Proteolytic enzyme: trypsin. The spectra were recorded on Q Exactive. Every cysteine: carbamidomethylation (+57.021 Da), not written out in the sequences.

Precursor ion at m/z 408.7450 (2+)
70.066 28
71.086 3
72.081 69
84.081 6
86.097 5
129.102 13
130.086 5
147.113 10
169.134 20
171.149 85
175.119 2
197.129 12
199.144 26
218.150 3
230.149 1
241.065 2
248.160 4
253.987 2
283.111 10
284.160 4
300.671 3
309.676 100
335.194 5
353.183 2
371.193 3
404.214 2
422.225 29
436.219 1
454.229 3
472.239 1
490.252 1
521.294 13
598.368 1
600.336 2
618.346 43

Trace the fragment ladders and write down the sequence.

The 2+ precursor at m/z 408.7450 corresponds to a neutral mass of 815.475 Da.

For the y series, read from the C-terminus and start from water plus a proton (19.018):
y1 147.113: +128.095 = K
y2 248.160: +101.047 = T
y3 335.194: +87.034 = S
y4 422.225: +87.031 = S
y5 521.294: +99.069 = V
y6 618.346: +97.052 = P
Gap from the last y ion to MH+: 198.14 = perhaps V + V

So far the sequence reads <198.14>PVSSTK, with masses in place of the unread parts.

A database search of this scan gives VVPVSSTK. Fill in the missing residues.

Gap 198.14 -> VV (198.137)
Its calculated mass is 815.475 Da, and the precursor gives 815.475.

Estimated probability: 0.99
Fragment annotation:
* 70.07 = Imm-P
* 72.08 = Imm-V
* 84.08 = Imm-K-NH3
* 129.10 = y1-H2O
* 130.09 = y1-NH3
* 147.11 = y1
* 169.13 = internal VP-CO
* 171.15 = a2
* 197.13 = internal VP
* 199.14 = b2
* 230.15 = y2-H2O
* 248.16 = y2
* 284.16 = internal PVS
* 300.67 = y6-H2O²⁺
* 309.68 = y6²⁺
* 335.19 = y3
* 371.19 = internal PVSS
* 404.21 = y4-H2O
* 422.23 = y4
* 472.24 = internal PVSST
* 521.29 = y5
* 600.34 = y6-H2O
* 618.35 = y6